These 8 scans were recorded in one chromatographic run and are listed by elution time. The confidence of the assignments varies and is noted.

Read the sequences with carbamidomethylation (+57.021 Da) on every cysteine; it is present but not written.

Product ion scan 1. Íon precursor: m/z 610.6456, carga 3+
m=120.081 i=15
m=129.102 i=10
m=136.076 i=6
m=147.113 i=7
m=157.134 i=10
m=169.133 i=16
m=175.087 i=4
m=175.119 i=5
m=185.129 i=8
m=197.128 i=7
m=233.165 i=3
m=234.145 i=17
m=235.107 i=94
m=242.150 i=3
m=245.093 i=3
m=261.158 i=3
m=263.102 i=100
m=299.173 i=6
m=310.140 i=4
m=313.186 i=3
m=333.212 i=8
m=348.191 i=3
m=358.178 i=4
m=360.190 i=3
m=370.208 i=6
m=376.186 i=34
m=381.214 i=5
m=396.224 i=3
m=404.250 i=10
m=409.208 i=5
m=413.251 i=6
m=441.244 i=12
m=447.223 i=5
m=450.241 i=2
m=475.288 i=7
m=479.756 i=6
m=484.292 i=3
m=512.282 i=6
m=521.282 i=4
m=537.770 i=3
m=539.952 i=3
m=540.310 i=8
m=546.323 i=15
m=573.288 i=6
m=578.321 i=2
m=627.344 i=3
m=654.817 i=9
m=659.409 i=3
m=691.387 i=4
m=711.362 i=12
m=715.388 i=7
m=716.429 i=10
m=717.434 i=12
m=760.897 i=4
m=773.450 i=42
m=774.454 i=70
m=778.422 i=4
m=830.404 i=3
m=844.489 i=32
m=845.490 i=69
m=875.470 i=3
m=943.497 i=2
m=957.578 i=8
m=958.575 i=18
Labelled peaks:
mz,ion
147.113,y1
578.321,y5
715.388,y6
830.404,y7
943.497,y8
537.770,y9^2+
573.288,y10^2+
654.817,y11^2+
711.362,y12^2+
760.897,y13^2+
539.952,y14^3+
310.140,b3
409.208,b4
129.102,y1-H2O
381.214,a4
136.076,immonium Y
Suggested sequence: (-17.03)-QTPVLYAMLDHSRSTK
Chance of being right: 90%
Modified residues: cyclisation to pyroglutamate on the N-terminus
Calculated mass: 1828.9142 Da
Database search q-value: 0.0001
Another precursor seems to contribute: DFLAGGIAAAVSK (2+), giving y2 234.145, b2 263.102, y3 333.212, b3 376.186, y4 404.250, b4 447.223, y5 475.288, y6 546.323, y7 659.409, y8 716.429, y9 773.450, y10 844.489

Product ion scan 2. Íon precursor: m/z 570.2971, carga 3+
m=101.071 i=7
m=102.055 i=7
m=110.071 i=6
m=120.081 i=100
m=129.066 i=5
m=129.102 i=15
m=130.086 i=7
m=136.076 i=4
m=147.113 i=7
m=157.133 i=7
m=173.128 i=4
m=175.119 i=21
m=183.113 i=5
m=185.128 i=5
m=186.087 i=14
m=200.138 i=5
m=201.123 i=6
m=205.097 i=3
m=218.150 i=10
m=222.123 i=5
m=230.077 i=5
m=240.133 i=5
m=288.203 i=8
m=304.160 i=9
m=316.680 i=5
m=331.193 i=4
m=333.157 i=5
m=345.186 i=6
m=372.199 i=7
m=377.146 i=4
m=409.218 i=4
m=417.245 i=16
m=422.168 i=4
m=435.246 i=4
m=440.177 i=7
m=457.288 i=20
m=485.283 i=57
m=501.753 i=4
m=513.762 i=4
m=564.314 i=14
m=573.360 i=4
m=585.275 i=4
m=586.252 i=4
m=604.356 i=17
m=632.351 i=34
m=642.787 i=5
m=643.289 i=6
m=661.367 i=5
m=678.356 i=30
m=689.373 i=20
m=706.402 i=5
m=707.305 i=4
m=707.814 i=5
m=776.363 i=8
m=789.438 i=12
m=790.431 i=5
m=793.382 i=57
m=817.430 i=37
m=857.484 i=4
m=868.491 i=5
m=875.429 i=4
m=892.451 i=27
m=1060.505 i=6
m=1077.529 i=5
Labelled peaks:
mz,ion
175.119,y1
304.160,y2
417.245,y3
564.314,y4
678.356,y5
793.382,y6
892.451,y7
1077.529,y9
372.199,b4
485.283,b5
632.351,b6
316.680,b6^2+
689.373,b7
345.186,b7^2+
817.430,b8
409.218,b8^2+
776.363,y6-NH3
875.429,y7-NH3
501.753,y8-H2O^2+
1060.505,y9-NH3
457.288,a5
604.356,a6
789.438,a8
186.087,int(GQ)
205.097,int(FG)
230.077,int(DN)
333.157,int(FGQ)
377.146,int(DNF)
101.071,immonium Q
102.055,immonium E
120.081,immonium F
Suggested sequence: RTGGLFGQVDNFLER
Chance of being right: 99%
Modified residues: none
Calculated mass: 1707.8693 Da
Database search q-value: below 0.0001

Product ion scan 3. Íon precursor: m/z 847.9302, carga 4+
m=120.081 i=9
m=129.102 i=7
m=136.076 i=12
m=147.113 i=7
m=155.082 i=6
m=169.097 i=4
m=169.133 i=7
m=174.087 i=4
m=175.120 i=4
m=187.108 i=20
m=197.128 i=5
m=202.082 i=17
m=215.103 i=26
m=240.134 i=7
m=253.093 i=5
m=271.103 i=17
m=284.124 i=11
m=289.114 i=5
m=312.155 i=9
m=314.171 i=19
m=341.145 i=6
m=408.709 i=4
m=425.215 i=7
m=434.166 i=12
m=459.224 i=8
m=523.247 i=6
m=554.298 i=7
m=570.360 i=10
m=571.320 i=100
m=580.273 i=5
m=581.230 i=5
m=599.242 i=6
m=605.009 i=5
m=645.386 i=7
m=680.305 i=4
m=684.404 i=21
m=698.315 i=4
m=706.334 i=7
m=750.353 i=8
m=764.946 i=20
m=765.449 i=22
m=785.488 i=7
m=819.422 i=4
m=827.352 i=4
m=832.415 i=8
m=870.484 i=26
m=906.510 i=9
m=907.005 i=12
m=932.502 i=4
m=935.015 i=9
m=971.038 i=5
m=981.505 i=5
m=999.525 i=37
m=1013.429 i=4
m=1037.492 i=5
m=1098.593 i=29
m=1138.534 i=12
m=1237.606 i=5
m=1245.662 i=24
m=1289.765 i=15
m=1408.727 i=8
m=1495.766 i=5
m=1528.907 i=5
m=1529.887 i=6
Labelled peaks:
mz,ion
147.113,y1
570.360,y5
785.488,y7
1289.765,y11
645.386,y11^2+
1528.907,y14
764.946,y14^2+
906.510,y17^2+
935.015,y18^2+
215.103,b2
314.171,b3
129.102,y1-H2O
187.108,a2
240.134,int(PAA)
284.124,int(PGE)
341.145,int(GPGE)
523.247,int(PGEPAA)
120.081,immonium F
765.449,y14^2+ isotope
907.005,y17^2+ isotope
Suggested sequence: DVVMTDTSITEEQAGPGEPAAPFFISKPVVQK
Chance of being right: 90%
Modified residues: none
Calculated mass: 3387.6908 Da
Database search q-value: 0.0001
Another precursor seems to contribute: NSSYFVEWIPNNVK (2+), giving b2 202.082, b3 289.114, y5 571.320, b5 599.242, y6 684.404, b6 698.315, b7 827.352, y7 870.484, y8 999.525, y9 1098.593, y10 1245.662, y11 1408.727, y12 1495.766

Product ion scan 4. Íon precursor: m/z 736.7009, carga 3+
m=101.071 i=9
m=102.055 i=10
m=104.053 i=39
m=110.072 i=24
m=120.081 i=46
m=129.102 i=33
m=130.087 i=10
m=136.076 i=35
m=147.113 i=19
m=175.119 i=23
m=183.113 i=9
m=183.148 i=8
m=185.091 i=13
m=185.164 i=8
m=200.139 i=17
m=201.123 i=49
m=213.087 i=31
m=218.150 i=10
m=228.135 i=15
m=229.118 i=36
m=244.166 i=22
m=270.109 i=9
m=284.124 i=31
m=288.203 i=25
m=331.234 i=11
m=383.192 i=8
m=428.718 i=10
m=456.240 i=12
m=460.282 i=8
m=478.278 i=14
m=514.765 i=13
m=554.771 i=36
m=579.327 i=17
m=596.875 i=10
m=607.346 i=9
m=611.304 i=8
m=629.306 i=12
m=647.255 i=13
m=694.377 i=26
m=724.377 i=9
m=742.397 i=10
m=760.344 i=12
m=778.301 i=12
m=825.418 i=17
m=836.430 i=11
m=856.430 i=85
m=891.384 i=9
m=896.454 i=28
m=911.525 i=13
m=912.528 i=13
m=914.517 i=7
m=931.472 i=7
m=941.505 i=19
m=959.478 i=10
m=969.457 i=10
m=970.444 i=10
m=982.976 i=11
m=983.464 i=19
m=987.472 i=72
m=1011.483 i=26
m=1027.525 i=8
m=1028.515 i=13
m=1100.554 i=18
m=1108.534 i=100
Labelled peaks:
mz,ion
147.113,y1
218.150,y2
331.234,y3
607.346,y5
694.377,y6
825.418,y7
896.454,y8
1011.483,y9
1108.534,y10
554.771,y10^2+
228.135,b2
478.278,b4
579.327,b5
856.430,b7
428.718,b7^2+
987.472,b8
1100.554,b9
129.102,y1-H2O
130.087,y1-NH3
201.123,y2-NH3
724.377,b6-H2O
969.457,b8-H2O
970.444,b8-NH3
200.139,a2
959.478,a8
185.091,int(PD-CO)
213.087,int(PD)
284.124,int(PDA)
102.055,immonium E
104.053,immonium M
110.072,immonium H
120.081,immonium F
136.076,immonium Y
Suggested sequence: NIIHTYNMLPDAMSFELAK
Chance of being right: 99%
Modified residues: none
Calculated mass: 2207.0755 Da
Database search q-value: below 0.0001

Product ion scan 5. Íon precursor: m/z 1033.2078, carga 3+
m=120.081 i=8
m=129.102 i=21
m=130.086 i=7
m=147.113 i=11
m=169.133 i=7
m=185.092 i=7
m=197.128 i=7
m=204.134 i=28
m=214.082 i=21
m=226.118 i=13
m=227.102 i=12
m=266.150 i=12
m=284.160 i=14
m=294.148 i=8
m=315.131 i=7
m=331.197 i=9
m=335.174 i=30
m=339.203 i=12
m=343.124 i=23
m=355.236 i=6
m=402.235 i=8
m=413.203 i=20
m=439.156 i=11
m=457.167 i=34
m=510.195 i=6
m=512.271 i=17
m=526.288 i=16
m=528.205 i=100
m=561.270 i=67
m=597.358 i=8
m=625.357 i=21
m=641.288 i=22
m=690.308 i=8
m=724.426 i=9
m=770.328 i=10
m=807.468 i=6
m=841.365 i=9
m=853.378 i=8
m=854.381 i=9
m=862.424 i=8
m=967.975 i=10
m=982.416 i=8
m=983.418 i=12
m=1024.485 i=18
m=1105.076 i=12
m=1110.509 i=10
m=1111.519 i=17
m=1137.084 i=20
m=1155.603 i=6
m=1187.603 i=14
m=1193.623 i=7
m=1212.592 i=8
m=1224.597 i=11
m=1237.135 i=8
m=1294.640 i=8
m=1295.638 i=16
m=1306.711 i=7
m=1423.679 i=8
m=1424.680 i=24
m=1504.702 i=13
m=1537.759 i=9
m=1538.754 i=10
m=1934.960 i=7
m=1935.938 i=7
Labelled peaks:
mz,ion
147.113,y1
294.148,y2
1934.960,y16
967.975,y16^2+
1137.084,y19^2+
1187.603,y20^2+
1237.135,y21^2+
197.128,b2
284.160,b3
512.271,b5
625.357,b6
724.426,b7
129.102,y1-H2O
130.086,y1-NH3
1105.076,y19-CH4SO^2+
1155.603,y20-CH4SO^2+
266.150,b3-H2O
807.468,b8-H2O
169.133,a2
597.358,a6
Suggested sequence: VPSVEIVTPQLPTVEVEKEQLEMVEM(+15.99)K
Chance of being right: 80%
Alternative assignments: VPSVEIVTPQLPTVEVEKEQLEM(+15.99)VEMK (confidence 10%)

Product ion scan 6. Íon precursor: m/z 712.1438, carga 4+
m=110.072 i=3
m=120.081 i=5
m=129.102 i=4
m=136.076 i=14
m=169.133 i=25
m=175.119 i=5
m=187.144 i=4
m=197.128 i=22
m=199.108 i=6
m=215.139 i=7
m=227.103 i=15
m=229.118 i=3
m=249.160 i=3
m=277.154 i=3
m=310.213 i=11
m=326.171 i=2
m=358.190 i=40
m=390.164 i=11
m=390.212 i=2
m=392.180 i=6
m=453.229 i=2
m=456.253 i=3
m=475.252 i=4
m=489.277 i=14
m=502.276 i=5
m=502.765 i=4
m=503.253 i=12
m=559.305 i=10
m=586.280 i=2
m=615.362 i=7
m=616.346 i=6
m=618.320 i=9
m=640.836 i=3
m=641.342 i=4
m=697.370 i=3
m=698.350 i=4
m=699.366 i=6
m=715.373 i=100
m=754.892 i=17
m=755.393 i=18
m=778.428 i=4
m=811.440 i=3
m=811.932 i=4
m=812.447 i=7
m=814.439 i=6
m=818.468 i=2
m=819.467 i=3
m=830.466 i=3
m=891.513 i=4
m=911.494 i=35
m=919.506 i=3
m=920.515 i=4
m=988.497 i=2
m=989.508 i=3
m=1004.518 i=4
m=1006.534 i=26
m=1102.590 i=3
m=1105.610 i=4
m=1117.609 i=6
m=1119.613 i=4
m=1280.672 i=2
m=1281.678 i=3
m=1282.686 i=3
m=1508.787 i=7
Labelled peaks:
mz,ion
175.119,y1
390.212,y3
489.277,y4
618.320,y5
715.373,y6
358.190,y6^2+
814.439,y7
911.494,y8
456.253,y8^2+
215.139,b2
830.466,b7
698.350,y6-NH3
197.128,b2-H2O
310.213,b3-H2O
699.366,b6-H2O
812.447,b7-H2O
1105.610,b20-H2O^2+
187.144,a2
199.108,int(PE-CO)
227.103,int(PE)
229.118,int(ID)
249.160,int(YL-CO)
277.154,int(YL)
326.171,int(VPE)
390.164,int(PEY)
392.180,int(YID)
502.276,int(PPHAV)
503.253,int(LPEY)
615.362,int(PPHAVI)
110.072,immonium H
136.076,immonium Y
Suggested sequence: LTLPEYLPPHAVIYIDVPVPEVQSR
Chance of being right: 90%
Modified residues: none
Calculated mass: 2844.5426 Da
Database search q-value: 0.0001

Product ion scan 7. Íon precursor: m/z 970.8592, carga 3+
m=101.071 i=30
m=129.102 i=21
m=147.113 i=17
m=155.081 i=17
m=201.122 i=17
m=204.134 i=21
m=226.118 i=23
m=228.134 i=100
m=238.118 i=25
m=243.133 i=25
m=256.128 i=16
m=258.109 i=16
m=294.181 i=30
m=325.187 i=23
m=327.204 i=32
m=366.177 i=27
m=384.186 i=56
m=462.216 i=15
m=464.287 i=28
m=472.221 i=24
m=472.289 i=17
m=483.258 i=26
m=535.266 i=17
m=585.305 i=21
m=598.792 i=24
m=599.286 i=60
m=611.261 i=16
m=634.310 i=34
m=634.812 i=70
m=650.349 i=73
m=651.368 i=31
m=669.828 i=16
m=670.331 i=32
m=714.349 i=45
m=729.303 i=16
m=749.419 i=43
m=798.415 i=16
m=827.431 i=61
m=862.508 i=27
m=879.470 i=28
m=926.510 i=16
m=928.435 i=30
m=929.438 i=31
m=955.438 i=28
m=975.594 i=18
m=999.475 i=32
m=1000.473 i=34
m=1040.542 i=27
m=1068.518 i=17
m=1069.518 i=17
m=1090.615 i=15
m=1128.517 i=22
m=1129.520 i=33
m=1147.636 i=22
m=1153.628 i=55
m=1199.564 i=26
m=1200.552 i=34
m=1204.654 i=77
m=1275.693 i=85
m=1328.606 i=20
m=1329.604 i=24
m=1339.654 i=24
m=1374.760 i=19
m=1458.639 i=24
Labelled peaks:
mz,ion
147.113,y1
294.181,y2
204.134,y3^2+
464.287,y4
650.349,y6
749.419,y7
862.508,y8
975.594,y9
1090.615,y10
1147.636,y11
1204.654,y12
1275.693,y13
1374.760,y14
879.470,y18^2+
228.134,b2
327.204,b3
798.415,b7
1040.542,b9
1153.628,b10
129.102,y1-H2O
238.118,int(PGT-H2O)
256.128,int(PGT)
325.187,int(QVP)
384.186,int(PGTQ)
472.221,int(PQVM(+15.99))
483.258,int(PGTQV)
585.305,int(PQVM(+15.99)L)
714.349,int(PQVM(+15.99)LE)
101.071,immonium Q
Suggested sequence: VQVPQVM(+15.99)LELPGTQVAGGDLLVGEGIFK
Chance of being right: 99%
Modified residues: oxidation on M7
Calculated mass: 2909.5572 Da
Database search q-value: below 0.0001

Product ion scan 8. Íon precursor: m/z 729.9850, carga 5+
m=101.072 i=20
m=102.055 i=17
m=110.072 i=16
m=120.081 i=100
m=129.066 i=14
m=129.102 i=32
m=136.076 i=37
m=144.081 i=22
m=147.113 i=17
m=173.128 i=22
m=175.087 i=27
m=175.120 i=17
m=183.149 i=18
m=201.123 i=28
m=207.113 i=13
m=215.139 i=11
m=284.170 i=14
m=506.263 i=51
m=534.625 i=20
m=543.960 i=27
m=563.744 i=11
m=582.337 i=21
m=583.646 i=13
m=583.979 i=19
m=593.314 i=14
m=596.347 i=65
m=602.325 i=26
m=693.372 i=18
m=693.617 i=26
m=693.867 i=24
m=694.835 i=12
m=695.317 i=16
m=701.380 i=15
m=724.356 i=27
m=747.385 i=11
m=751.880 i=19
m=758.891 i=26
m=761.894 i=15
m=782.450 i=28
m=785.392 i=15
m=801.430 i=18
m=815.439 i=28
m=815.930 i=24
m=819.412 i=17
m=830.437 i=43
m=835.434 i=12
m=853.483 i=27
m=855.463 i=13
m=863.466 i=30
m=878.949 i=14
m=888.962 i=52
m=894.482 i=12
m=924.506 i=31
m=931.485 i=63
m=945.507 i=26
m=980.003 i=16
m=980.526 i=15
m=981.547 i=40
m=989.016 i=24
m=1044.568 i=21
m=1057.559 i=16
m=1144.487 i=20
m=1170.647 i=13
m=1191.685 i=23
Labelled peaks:
mz,ion
147.113,y1
284.170,y2
582.337,y5
782.450,y7
853.483,y8
981.547,y10
1191.685,y12
596.347,y12^2+
761.894,y15^2+
835.434,y16^2+
878.949,y17^2+
724.356,b6
894.482,b8
701.380,b12^2+
758.891,b13^2+
506.263,b13^3+
815.439,b14^2+
543.960,b14^3+
888.962,b15^2+
945.507,b16^2+
989.016,b17^2+
785.392,b20^3+
129.102,y1-H2O
980.003,b17-H2O^2+
980.526,b17-NH3^2+
129.066,int(GA)
173.128,int(LS-CO)
201.123,int(LS)
101.072,immonium Q
102.055,immonium E
110.072,immonium H
120.081,immonium F
Suggested sequence: (-17.03)-QVIREDLGKEIHDLFLSFDDTPLGAASLAQVHK
Chance of being right: 99%
Modified residues: cyclisation to pyroglutamate on the N-terminus
Calculated mass: 3644.8839 Da
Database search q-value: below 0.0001

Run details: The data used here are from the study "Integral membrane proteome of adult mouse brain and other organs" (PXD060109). Sampled organism(s): Mus musculus. Proteins were subjected to digestion with trypsin.